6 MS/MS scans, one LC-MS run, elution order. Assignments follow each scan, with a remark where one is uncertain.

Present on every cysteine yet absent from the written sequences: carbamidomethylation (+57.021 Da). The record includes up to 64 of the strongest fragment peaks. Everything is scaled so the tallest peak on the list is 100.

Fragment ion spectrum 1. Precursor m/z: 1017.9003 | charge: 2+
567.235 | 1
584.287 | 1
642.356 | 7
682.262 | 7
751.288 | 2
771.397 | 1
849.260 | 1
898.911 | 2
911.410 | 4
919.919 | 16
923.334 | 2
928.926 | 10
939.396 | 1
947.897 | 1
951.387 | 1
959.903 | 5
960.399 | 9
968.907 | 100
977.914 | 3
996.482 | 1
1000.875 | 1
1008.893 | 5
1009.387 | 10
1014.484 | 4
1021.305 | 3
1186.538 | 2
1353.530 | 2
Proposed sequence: SRS(ph)RDS(ph)GDENEPIQER
ID confidence: weak
Other contenders: S(ph)RSRDS(ph)GDENEPIQER, very weak
Protein match: Palladin (PALLD, Q8WX93)
Measured neutral mass: 2033.786 Da
Fragment ions for the first candidate: precursor-H3PO4²⁺ 968.907, precursor-NH3²⁺ 1009.387, y5 642.356, b5 682.262, precursor-H2O²⁺ 1008.893, y8 1014.484, b8 1021.305, b6-H3PO4 751.288, y11 1353.530, y10 1186.538, b8-H3PO4 923.334, b5-H3PO4 584.287, b6 849.260, y8-H2O 996.482, y6 771.397, b4 567.235

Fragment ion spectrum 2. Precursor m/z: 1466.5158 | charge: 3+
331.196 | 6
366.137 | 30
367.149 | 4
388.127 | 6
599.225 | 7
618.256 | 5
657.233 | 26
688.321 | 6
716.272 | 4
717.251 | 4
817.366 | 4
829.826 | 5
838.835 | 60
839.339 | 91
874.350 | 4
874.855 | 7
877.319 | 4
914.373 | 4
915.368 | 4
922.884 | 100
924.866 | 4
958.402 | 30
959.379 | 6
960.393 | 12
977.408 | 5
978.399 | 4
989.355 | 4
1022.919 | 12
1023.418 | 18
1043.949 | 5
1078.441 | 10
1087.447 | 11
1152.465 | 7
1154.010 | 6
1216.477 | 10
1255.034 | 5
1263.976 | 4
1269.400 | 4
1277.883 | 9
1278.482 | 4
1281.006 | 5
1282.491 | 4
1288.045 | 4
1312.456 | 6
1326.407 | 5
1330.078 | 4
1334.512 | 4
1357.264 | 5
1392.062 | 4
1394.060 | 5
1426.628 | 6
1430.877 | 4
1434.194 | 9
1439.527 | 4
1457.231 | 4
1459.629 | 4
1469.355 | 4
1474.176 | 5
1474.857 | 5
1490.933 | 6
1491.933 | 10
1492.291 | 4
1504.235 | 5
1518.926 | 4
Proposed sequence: WVEDS(ph)DES(ph)GDTDDPEEEEEEAPAPNEEETCENNESPK
ID confidence: weak
Other contenders: WVEDS(ph)DESGDT(ph)DDPEEEEEEAPAPNEEETCENNESPK, very weak; WVEDSDES(ph)GDT(ph)DDPEEEEEEAPAPNEEETCENNESPK, very weak
Protein match: cGMP-inhibited 3',5'-cyclic phosphodiesterase 3A (PDE3A, Q14432)
Measured neutral mass: 4396.526 Da
Fragment ions for the first candidate: y16²⁺ 922.884, y14²⁺ iso1 839.339, y14²⁺ 838.835, y17²⁺ 958.402, y18²⁺ iso1 1023.418, y18²⁺ 1022.919, y19²⁺ 1087.447, y9 1078.441, y21²⁺ 1216.477, y15²⁺ iso1 874.855, int(PNEEE) 599.225, y3 331.196, y8-H2O 959.379, y6 688.321, y8 977.408, y22²⁺ 1281.006, y24²⁺ 1394.060, y14-H2O²⁺ 829.826, y15²⁺ 874.350, y16-NH3²⁺ 914.373, y7 817.366

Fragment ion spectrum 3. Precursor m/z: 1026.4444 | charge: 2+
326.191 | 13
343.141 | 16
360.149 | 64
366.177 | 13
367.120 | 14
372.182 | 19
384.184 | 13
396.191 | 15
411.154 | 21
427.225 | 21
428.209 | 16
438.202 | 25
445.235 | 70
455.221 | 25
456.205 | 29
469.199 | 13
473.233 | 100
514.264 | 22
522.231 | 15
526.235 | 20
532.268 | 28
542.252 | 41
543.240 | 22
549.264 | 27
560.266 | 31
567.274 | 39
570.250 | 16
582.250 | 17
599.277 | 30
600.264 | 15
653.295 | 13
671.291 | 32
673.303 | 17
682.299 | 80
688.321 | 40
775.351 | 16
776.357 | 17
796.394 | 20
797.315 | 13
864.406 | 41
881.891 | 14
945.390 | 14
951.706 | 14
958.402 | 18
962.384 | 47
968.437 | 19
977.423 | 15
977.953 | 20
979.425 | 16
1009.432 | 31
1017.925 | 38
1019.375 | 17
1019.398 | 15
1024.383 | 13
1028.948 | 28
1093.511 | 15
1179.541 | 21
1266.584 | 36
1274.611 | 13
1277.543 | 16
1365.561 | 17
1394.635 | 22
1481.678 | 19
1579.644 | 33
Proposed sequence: TGSNISGASSDIS(ph)LDEQYK
ID confidence: very strong
Modifications: phosphorylation on S13
Bonds covered: 9 of 18
Protein match: Oxysterol-binding protein 1 (OSBP, P22059)
Measured neutral mass: 2050.874 Da
Fragment ions: b5 473.233, y5 682.299, a5 445.235, b4 360.149, y7 962.384, y7-H3PO4 864.406, b6-H2O 542.252, b8 688.321, y4 567.274, precursor-NH3²⁺ 1017.925, y11-H3PO4 1266.584, y14 1579.644, b8-NH3 671.291, b6 560.266, b7-H2O 599.277, b5-NH3 456.205, a6 532.268, y4-H2O 549.264, b5-H2O 455.221, b6-NH3 543.240, y13-H3PO4 1394.635, y10-H3PO4 1179.541, y14-H3PO4 1481.678, b9 775.351, b7-NH3 600.264, b11 977.423

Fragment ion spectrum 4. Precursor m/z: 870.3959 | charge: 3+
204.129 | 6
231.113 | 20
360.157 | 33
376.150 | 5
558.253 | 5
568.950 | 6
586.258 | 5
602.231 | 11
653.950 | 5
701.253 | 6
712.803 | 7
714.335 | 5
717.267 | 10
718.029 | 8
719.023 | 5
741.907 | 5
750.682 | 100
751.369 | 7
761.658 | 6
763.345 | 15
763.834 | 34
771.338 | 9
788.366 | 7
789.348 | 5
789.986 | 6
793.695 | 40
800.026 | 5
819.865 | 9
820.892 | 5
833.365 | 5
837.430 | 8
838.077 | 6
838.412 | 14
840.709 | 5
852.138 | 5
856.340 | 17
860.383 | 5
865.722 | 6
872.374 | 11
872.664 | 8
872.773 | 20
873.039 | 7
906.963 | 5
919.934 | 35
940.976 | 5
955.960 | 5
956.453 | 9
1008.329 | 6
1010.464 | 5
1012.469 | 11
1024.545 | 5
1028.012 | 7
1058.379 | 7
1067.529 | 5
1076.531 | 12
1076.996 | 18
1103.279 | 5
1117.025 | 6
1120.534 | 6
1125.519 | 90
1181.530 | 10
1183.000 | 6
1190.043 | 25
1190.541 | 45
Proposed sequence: MVEPENAVTITPLRPEDDY(ph)SPR
ID confidence: weak
Other contenders: MVEPENAVTITPLRPEDDYS(ph)PR, weak
Protein match: Protein scribble homolog (SCRIB, Q14160)
Measured neutral mass: 2608.166 Da
Fragment ions for the first candidate: y19³⁺ 750.682, y19²⁺ 1125.519, y20²⁺ iso1 1190.541, y20³⁺ 793.695, y15²⁺ 919.934, b3 360.157, y20²⁺ 1190.043, b2 231.113, y18²⁺ 1076.996, y12²⁺ 763.345, y17²⁺ 1012.469, y4 602.231, y20-NH3²⁺ 1181.530, y5 717.267, b7 771.338, y13²⁺ 819.865, y8 1058.379, y11²⁺ 712.803, y19-NH3²⁺ 1117.025, b10-NH3 1067.529, a5 558.253, b5 586.258

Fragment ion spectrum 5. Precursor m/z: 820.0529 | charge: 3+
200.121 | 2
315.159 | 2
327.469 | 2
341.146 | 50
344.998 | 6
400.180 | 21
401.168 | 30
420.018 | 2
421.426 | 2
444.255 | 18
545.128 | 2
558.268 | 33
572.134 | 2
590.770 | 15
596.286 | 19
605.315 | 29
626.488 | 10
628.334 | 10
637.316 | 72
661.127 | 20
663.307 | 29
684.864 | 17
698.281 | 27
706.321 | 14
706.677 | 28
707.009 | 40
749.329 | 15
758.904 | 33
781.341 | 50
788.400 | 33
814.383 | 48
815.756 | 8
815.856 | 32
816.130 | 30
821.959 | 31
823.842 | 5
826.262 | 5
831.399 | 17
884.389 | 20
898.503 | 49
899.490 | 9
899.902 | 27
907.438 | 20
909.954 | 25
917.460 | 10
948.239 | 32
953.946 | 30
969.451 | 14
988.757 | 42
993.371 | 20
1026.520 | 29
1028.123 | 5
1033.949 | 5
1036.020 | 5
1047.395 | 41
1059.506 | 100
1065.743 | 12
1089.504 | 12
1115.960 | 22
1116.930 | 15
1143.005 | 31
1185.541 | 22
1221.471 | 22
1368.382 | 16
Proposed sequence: GPGEPDSPTPLHPPT(ph)PPILSTDR
ID confidence: weak
Measured neutral mass: 2457.137 Da
Fragment ions: y19²⁺ 1059.506, y11²⁺ 637.316, b4 341.146, y8 898.503, precursor-NH3³⁺ 814.383, int(DSPT) 401.168, y16²⁺ 909.954, b12 1185.541, b21-H3PO4²⁺ 1036.020

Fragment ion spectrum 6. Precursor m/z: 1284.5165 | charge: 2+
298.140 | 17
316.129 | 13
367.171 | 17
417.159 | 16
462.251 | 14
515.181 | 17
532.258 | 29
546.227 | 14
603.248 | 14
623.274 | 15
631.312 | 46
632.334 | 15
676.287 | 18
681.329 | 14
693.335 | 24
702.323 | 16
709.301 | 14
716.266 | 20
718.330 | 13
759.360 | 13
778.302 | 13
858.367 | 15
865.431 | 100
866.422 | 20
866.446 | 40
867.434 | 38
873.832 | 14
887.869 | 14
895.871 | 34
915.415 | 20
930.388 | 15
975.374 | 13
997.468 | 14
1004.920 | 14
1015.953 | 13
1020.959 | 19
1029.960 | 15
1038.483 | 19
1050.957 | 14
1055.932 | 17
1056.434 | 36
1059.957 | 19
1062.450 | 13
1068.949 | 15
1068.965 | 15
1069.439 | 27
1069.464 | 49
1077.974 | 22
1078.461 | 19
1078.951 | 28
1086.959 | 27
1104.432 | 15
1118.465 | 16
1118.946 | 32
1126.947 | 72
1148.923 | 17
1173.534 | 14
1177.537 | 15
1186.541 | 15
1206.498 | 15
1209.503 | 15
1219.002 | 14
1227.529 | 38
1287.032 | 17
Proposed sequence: LSDPPTS(ph)PSSPS(ph)QMMPHVQTHF
ID confidence: weak
Other contenders: LSDPPTS(ph)PSS(ph)PSQMMPHVQTHF, very weak; LSDPPTS(ph)PS(ph)SPSQMMPHVQTHF, very weak
Measured neutral mass: 2567.018 Da
Fragment ions for the first candidate: y7 865.431, y19²⁺ 1126.947, y5 631.312, y15²⁺ 895.871, b3-H2O 298.140, int(QTH) 367.171, y16-H3PO4²⁺ 930.388, b7 778.302

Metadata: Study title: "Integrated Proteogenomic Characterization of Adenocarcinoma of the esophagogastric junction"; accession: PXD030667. Sample from Homo sapiens. Tissue ground in liquid nitrogen, Triton X-100 lysis, TCA precipitation, trypsin digestion; IMAC phosphopeptide enrichment for phosphoproteome; nanoElute nanoLC on 25 cm C18 column, timsTOF Pro in PASEF mode. Cleavage enzyme: trypsin.